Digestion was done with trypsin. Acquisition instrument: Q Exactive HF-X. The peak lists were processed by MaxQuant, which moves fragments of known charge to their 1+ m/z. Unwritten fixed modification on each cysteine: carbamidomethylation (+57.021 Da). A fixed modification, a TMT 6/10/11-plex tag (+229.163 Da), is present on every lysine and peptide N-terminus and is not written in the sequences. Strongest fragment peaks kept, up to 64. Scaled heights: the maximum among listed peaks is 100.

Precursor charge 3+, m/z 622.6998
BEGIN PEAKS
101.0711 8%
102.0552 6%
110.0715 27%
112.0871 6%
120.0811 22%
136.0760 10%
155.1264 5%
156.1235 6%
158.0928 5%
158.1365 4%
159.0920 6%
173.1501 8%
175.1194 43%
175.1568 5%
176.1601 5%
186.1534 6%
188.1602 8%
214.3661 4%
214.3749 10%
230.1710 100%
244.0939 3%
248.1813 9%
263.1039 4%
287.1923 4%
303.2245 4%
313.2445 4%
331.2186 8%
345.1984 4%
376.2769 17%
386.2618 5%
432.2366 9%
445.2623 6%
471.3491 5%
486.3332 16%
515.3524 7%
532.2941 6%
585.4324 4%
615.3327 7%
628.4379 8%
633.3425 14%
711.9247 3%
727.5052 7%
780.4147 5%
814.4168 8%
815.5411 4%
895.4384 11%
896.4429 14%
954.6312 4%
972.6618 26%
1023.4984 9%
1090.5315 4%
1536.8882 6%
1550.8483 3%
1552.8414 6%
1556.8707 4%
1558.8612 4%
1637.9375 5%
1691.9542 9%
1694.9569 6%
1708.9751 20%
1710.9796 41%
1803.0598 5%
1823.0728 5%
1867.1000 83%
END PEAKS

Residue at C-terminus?
Residue: arginine (R).

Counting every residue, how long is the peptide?
Residues: 12.

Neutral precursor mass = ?
That works out to 1865.078 Da: (m/z − 1.00728) × 3.

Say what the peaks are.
[(101.0711, "immonium Q"), (112.0871, "immonium R-NH3"), (120.0811, "immonium F"), (158.0928, "y1-NH3"), (175.1194, "y1"), (230.1710, "tag ion"), (303.2245, "a1"), (331.2186, "b1"), (445.2623, "b2"), (486.3332, "y6++"), (515.3524, "y2-NH3"), (532.2941, "b3"), (615.3327, "b4-H2O"), (628.4379, "y3-NH3"), (633.3425, "b4"), (727.5052, "y4-NH3"), (780.4147, "b5"), (895.4384, "b6"), (954.6312, "y6-NH3"), (1023.4984, "b7")]

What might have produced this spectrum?
TNSTFN[Deamidated]QVVLKR
Chance of being right: 99%